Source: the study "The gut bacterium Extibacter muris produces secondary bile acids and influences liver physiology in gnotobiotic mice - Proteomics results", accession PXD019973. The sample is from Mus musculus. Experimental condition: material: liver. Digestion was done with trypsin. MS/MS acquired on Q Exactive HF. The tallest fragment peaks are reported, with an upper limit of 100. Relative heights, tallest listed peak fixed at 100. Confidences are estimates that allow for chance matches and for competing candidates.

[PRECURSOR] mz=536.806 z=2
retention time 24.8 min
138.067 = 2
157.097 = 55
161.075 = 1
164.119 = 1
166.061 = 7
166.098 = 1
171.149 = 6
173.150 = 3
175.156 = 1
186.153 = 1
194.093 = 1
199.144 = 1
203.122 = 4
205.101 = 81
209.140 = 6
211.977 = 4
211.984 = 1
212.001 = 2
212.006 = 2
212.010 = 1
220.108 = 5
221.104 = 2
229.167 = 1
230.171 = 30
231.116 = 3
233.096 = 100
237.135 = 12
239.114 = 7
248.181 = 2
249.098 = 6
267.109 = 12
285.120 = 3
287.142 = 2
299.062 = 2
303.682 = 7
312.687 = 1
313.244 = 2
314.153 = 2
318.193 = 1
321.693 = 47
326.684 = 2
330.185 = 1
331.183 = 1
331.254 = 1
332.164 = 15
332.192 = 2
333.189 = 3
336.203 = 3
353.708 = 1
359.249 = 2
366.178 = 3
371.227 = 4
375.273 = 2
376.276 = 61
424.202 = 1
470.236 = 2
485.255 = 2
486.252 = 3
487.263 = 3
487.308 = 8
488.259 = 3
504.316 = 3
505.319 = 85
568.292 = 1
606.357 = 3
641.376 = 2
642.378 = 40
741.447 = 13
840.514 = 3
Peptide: TMVVHEK[TMT6plex] (prob. 95%)
Molecular formula: C44[13C]4H82N11[15N]O13S
Theoretical neutral mass: 1071.5950 Da
Bond coverage: 5 of 6
Protein match: Superoxide dismutase [Cu-Zn] (Sod1, P08228)
Neutral mass: 1071.597 Da
Residues whose order the peaks leave open: T1-M2
Fragment annotation:
376.28 → y1
505.32 → y2
642.38 → y3
741.45 → y4
371.23 → y4++
840.51 → y5
233.10 → b2
332.16 → b3
568.29 → b5
359.25 → y1-NH3
487.31 → y2-H2O
314.15 → b3-H2O
205.10 → a2
171.15 → int(VV-CO)
199.14 → int(VV)
203.12 → int(MV-CO)
209.14 → int(VH-CO)
231.12 → int(MV)
237.14 → int(VH)
239.11 → int(HE-CO)
249.10 → int(HE-H2O)
267.11 → int(HE)
330.19 → int(MVV)
336.20 → int(VVH)
366.18 → int(VHE)
230.17 → intact tag